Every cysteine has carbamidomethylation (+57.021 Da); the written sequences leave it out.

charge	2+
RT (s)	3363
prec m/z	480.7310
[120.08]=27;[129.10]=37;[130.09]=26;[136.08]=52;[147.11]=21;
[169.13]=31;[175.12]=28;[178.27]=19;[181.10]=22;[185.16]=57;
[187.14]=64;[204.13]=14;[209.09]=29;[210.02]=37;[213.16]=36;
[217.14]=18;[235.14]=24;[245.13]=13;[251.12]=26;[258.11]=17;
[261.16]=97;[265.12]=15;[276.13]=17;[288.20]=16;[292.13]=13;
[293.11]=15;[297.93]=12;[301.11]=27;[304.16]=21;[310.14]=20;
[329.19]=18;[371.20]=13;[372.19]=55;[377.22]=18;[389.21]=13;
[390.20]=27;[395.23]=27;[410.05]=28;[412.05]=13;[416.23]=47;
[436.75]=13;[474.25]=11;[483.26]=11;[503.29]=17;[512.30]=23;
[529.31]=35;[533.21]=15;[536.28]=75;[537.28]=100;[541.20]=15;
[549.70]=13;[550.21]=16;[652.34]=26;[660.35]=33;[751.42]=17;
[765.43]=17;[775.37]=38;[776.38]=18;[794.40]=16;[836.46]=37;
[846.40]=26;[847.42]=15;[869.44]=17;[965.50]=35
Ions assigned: 175.12 y1, 329.19 y3, 416.23 y4, 529.31 y5, 660.35 y6, 775.37 y7, 846.40 y8, 301.11 b3
Rank 1: [Carbamyl]-AADMLSGPR (low)
Neutral mass: 959.447 Da

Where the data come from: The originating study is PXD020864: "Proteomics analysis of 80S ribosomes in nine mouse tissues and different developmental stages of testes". The sample was sourced from Mus musculus. The sample: material: liver; time: adult; extract: 80S ribosome (monosome) proteins. Cleavage enzyme: trypsin. For these measurements the instrument was Orbitrap Fusion Lumos and fragmentation was done by HCD.